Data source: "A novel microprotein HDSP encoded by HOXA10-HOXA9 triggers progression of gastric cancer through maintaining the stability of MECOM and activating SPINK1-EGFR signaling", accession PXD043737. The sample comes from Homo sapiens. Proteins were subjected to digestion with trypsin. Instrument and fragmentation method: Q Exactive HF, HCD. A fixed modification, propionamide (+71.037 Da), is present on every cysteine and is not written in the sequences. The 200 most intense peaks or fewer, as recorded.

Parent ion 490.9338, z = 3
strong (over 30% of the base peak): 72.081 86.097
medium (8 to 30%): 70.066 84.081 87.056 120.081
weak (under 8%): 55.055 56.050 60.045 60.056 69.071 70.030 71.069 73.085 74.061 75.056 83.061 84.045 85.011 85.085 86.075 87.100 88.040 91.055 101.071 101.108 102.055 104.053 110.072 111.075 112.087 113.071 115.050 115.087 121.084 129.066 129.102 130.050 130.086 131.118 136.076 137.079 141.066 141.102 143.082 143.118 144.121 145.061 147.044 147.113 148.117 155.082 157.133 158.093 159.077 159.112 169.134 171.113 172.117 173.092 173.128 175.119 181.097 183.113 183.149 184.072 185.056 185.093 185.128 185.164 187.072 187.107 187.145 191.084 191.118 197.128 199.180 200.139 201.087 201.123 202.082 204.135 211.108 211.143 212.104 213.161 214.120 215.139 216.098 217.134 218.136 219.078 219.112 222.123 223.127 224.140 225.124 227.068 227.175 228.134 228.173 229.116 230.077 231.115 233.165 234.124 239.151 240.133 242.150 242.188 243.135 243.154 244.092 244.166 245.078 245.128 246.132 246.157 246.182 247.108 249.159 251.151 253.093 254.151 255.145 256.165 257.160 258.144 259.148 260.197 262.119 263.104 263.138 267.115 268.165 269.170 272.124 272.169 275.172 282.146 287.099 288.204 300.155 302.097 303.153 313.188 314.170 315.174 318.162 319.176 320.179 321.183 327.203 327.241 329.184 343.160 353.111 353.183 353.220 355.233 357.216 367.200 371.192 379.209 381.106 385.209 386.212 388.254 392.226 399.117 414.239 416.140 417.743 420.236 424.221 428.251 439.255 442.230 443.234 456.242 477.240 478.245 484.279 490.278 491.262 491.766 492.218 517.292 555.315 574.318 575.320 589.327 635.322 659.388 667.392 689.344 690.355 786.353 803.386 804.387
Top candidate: VAAIEALNDGELQK
Match confidence: very strong, 99%
Modified residues: none; Molecular formula: C63H107N17O23; Mass error: +4.8 ppm; Backbone bonds with an ion: 12 of 13; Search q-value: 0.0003; Neutral mass: 1469.780 Da; Order not shown by the fragments: V1-A2
Fragment assignments:
ion	m/z
immonium V	72.081
immonium V iso1	73.085
y1^2+	74.061
immonium E-H2O	84.045
immonium K-NH3	84.081
immonium K-NH3 iso1	85.085
immonium L/I	86.097
immonium N	87.056
immonium L/I iso1	87.100
immonium D	88.040
immonium Q	101.071
immonium K	101.108
immonium E	102.055
internal AA-CO	115.087
y1-H2O	129.102
y1-NH3	130.086
internal AA	143.082
a2	143.118
a2 iso1	144.121
y1	147.113
y1 iso1	148.117
internal AI-CO	157.133
internal GE-CO	159.077
b2	171.113
b2 iso1	172.117
internal EA-CO	173.092
internal AI	185.128
internal GE	187.072
internal LN-CO	200.139
internal EA	201.087
internal ND-CO	202.082
internal IE-CO	215.139
b3-H2O	224.140
internal IE-H2O	225.124
internal LN	228.134
internal ND	230.077
b3	242.150
internal IE	243.135
b3 iso1	243.154
internal AAI	256.165
y2-H2O	257.160
y2-NH3	258.144
y2-NH3 iso1	259.148
y2	275.172
internal GEL-H2O	282.146
internal NDG	287.099
internal GEL	300.155
internal DGE	302.097
internal AIE	314.170
internal AIE iso1	315.174
a4	327.241
internal LND	343.160
internal ELQ-H2O	353.183
b4	355.233
internal ELQ	371.192
internal AAIE	385.209
internal AAIE iso1	386.212
y3	388.254
internal NDGE	416.140
b5	484.279
y4	517.292
b6	555.315
y5	574.318
y5 iso1	575.320
y6	689.344
y7-NH3	786.353
y7	803.386
y7 iso1	804.387